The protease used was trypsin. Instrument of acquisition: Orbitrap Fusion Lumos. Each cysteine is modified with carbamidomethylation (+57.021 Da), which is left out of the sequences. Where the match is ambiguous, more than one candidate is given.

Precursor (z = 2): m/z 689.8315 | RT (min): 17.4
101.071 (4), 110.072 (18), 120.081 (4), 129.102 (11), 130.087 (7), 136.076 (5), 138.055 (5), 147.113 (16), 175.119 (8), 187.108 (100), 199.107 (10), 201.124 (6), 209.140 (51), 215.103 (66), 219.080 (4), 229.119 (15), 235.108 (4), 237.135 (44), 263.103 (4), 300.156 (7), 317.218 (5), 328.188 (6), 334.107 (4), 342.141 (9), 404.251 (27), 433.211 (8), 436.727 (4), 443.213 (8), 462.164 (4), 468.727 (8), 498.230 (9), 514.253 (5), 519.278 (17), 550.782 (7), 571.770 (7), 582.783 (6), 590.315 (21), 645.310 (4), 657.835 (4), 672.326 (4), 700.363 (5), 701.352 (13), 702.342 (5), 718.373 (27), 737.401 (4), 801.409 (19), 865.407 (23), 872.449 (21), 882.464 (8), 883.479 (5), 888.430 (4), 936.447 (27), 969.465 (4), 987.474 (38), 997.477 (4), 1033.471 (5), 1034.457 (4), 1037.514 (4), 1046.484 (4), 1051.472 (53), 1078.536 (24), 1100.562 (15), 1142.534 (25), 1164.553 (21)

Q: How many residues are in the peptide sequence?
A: Number of residues: 13.

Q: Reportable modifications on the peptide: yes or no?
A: Affirmative: oxidation on M6.

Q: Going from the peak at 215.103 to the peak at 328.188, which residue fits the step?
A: Subtraction gives 113.085, which matches the residue mass of leucine or isoleucine (L/I) (113.084).

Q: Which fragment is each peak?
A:
101.07	immonium Q
129.10	y1-H2O
130.09	y1-NH3
147.11	y1
187.11	a2
201.12	int. LD-CO
215.10	b2
219.08	int. AM[Oxidation]
229.12	int. LD
300.16	int. LDA
317.22	y3
328.19	b3
334.11	int. DAM[Oxidation]
404.25	y4
433.21	y8^2
436.73	y9-CH4SO^2
443.21	b4
462.16	int. DAM[Oxidation]Q
468.73	y9^2
514.25	b5
519.28	y5
550.78	y11-CH4SO^2
582.78	y11^2
590.32	y6
657.84	precursor-CH4SO^2
700.36	y7-H2O
701.35	y7-NH3
718.37	y7
801.41	y8-CH4SO
865.41	y8
872.45	y9-CH4SO
936.45	y9
987.47	y10-CH4SO
1033.47	y10-H2O
1051.47	y10
1100.56	y11-CH4SO
1164.55	y11

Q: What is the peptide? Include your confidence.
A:
- DVLDAM[Oxidation]QADSGIK - 99%

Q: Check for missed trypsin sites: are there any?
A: Zero missed sites.